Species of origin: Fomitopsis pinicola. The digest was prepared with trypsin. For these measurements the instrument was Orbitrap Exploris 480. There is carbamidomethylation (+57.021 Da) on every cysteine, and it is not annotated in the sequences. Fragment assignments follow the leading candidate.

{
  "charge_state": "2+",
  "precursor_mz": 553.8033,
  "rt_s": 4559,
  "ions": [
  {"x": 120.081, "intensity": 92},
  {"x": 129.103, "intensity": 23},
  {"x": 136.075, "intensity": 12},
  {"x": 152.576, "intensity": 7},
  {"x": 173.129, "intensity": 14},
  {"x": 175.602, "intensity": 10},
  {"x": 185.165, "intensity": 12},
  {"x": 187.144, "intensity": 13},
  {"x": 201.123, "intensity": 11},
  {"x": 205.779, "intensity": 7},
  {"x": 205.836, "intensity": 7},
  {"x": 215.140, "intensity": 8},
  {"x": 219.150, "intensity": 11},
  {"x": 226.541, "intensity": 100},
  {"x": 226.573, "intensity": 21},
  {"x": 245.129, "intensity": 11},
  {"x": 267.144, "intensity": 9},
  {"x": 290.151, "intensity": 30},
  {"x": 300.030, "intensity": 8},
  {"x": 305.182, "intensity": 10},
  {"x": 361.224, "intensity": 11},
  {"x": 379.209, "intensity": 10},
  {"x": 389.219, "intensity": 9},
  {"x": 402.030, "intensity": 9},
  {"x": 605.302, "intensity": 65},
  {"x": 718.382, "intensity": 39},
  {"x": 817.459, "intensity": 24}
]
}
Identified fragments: y3 +FGR 379.209, y5 +PE 605.302, y6 +L 718.382, y7 +V 817.459, b3 +AAF 290.151, b4 +V 389.219, a4 361.224, imm. F 120.081
Suggested sequence: AAFVLPEFGR, 90%
Formula: C53H79N13O13; Monoisotopic mass: 1105.5920 Da; Share of listed intensity explained: 48%; Backbone bonds with an ion: 4 of 9; Source protein: Saccharopine dehydrogenase [NADP(+), L-glutamate-forming] (FOMPIDRAFT_1026538, S8DL08); Residues: 272-281; Observed mass: 1105.592 Da; Order not shown by the fragments: A1-F3, P6-E7, F8-R10